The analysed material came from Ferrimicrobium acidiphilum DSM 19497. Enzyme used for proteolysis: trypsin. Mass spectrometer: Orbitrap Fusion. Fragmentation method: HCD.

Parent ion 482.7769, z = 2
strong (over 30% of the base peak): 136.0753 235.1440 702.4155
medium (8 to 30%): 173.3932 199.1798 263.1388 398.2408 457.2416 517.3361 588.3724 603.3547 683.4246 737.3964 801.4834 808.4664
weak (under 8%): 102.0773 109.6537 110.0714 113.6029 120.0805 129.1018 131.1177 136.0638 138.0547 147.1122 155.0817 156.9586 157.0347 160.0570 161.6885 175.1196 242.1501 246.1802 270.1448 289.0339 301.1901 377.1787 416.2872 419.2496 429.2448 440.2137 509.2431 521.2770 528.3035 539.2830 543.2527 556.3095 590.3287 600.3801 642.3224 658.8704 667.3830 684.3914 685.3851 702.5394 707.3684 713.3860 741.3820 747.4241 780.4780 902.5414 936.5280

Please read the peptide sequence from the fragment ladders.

A neutral mass of 963.539 Da follows from the precursor at m/z 482.7769 with charge 2+.

y series, C-terminal residue first, counted from water plus a proton (19.018):
y1 147.1122: +128.0944 = K
y2 246.1802: +99.0680 = V
y4 416.2872: +170.1070 = tentatively A + V, or G + L/I, order unknown
y5 517.3361: +101.0489 = T
y6 588.3724: +71.0363 = A
y7 702.4155: +114.0431 = N
y8 801.4834: +99.0679 = V
From the last y ion up to MH+: 163.06 = Y

From a start of one proton (1.007), the b ions read from the N-terminal end:
b2 263.1388: +262.1315 = tentatively V + Y, order unknown
b3 377.1787: +114.0399 = N

Result: YVNAT{170.1070}VK, incomplete where a mass is shown.

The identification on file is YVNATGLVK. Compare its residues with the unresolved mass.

- GL: calculated 170.106, observed 170.1070
Peptide mass: 963.539 Da (calculated).

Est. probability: 99%
Assignments: 129.1018 y1-H2O, 136.0753 immonium Y, 147.1122 y1, 235.1440 a2, 246.1802 y2, 263.1388 b2, 377.1787 b3, 416.2872 y4, 517.3361 y5, 588.3724 y6, 685.3851 y7-NH3, 702.4155 y7, 801.4834 y8